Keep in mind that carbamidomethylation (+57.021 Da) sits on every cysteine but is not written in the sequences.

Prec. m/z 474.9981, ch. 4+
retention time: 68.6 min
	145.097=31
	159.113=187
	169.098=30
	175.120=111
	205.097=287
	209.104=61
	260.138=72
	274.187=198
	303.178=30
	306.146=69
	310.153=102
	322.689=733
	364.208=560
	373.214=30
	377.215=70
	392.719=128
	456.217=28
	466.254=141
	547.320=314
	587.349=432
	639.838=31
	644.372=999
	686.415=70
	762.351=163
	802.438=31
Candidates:
#1 TAHAHTPAATDHVLAEVR (90%)
Modifications: none; Molecular formula: C81H129N27O26; Theoretical neutral mass: 1895.9602 Da; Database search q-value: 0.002; Protein match: 3-hydroxyisobutyryl-CoA hydrolase (PP_3491, Q88H70); Species: Pseudomonas putida; Neutral mass: 1895.963 Da; Order not fixed by the main ion series: T1-H3, A4-T6, P7-H12, L14-E16
Matched peaks: a2 145.097, y1 175.120, y2 274.187, b3 310.153, y5 587.349, y12++ 639.838, y6 686.415
Looks chimeric with: FGTPAVTTR [z=2] - b2 205.097, b3 306.146, y3 377.215, y5 547.320, y6 644.372, y8 802.438

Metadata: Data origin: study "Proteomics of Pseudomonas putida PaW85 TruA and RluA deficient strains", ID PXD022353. Material from Pseudomonas putida KT2440 was analysed. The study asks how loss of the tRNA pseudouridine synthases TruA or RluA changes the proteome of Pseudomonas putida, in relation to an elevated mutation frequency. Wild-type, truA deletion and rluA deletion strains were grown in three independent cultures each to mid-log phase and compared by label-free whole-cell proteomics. The sample: strain: PaW85 (KT2440 isogenic); material: whole cells; genotype: truA deletion; medium: M9 glucose + casamino acids; time: mid-log phase. Cleavage enzyme: trypsin. Measured on LTQ Orbitrap XL.